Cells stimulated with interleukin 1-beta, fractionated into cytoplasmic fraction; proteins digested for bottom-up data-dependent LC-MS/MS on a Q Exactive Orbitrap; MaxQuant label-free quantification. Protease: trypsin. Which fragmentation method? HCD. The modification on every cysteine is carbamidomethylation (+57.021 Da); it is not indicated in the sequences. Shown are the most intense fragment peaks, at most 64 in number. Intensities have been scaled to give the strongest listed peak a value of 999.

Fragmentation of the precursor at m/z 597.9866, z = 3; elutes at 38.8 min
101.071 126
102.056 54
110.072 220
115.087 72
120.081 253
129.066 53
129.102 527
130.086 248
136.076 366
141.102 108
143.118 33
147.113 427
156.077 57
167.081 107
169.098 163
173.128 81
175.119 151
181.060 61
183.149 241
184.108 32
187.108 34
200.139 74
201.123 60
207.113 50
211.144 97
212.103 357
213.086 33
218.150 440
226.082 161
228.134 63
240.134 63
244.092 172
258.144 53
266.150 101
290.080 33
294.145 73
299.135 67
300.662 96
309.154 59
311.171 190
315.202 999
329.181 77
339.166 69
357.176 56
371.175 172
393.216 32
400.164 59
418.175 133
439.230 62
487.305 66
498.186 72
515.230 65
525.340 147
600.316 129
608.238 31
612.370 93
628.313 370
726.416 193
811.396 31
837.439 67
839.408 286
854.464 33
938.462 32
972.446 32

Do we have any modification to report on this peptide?
No, nothing to report.

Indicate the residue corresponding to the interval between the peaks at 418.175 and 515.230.
It works out to 97.055, which fits proline (P) (residue mass 97.053).

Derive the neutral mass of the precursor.
1790.938 Da, the result of (m/z minus 1.00728) times 3.

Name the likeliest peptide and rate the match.
KECPIPNVQNSPIPAK
Match confidence: very high, 99%

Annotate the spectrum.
{"immonium Q": 101.071, "immonium E": 102.056, "y1-H2O": 129.102, "y1-NH3": 130.086, "int. PA-CO": 141.102, "y1": 147.113, "int. PA": 169.098, "int. PI-CO": 183.149, "int. PN-CO": 184.108, "y2-H2O": 200.139, "y2-NH3": 201.123, "int. PI": 211.144, "int. PN": 212.103, "y2": 218.150, "int. VQ": 228.134, "b2-H2O": 240.134, "b2": 258.144, "int. EC": 290.080, "int. NSP": 299.135, "int. PNV": 311.171, "y3": 315.202, "int. CPI": 371.175, "b3-H2O": 400.164, "b3": 418.175, "int. PNVQ": 439.230, "b4": 515.230, "y5": 525.340, "a5": 600.316, "y6": 612.370, "b5": 628.313, "y7": 726.416, "y8-NH3": 837.439, "b7": 839.408, "y8": 854.464}

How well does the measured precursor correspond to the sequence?
The computed m/z is 597.9856; the error is therefore +1.7 ppm.

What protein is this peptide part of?
AP2-associated protein kinase 1 (AAK1, Q2M2I8), residues 317 to 332.